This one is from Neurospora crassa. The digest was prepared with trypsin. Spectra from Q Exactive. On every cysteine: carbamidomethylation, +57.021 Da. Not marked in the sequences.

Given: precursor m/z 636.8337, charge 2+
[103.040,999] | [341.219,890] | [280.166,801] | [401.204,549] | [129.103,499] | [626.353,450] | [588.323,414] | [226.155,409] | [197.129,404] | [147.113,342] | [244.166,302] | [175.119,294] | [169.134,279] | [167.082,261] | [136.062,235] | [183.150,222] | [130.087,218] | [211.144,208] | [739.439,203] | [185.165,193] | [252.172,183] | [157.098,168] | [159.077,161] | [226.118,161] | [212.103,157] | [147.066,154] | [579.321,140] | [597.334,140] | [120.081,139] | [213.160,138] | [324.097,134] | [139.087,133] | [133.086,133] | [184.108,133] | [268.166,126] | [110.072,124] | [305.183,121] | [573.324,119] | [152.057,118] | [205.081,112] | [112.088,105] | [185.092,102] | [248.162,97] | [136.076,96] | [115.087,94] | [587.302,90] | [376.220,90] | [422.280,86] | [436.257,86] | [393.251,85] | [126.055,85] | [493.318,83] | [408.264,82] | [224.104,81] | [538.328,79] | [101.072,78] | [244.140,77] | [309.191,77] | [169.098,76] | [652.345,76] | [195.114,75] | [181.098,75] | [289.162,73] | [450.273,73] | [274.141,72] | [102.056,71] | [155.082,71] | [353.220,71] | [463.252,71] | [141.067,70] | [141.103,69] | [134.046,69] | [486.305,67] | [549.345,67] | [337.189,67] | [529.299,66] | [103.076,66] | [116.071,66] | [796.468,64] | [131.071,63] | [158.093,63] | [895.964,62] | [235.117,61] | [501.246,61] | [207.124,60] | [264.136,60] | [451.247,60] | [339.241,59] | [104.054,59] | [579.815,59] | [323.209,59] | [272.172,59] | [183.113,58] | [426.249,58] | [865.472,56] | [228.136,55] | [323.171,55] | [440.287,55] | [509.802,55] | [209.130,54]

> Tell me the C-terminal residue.
D = aspartate.

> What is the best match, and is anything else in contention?
1. VGS[Phospho]PIIPKPVAD (99%)

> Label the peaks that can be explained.
m/z 129.103: a2
m/z 134.046: y1
m/z 139.087: b2-H2O
m/z 157.098: b2
m/z 205.081: y2
m/z 226.118: b3-H3PO4
m/z 323.171: b4-H3PO4
m/z 324.097: b3
m/z 401.204: y4
m/z 436.257: b5-H3PO4
m/z 509.802: y10-H3PO4²⁺
m/z 529.299: y5
m/z 549.345: b6-H3PO4
m/z 587.302: y11²⁺
m/z 626.353: y6
m/z 739.439: y7

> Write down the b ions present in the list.
b2 and b3.

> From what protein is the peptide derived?
2-isopropylmalate synthase (leu-4, Q7SFM2), residues 583 to 594.

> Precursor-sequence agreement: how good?
The theoretical m/z is 636.8336, which gives an error of +0.2 ppm.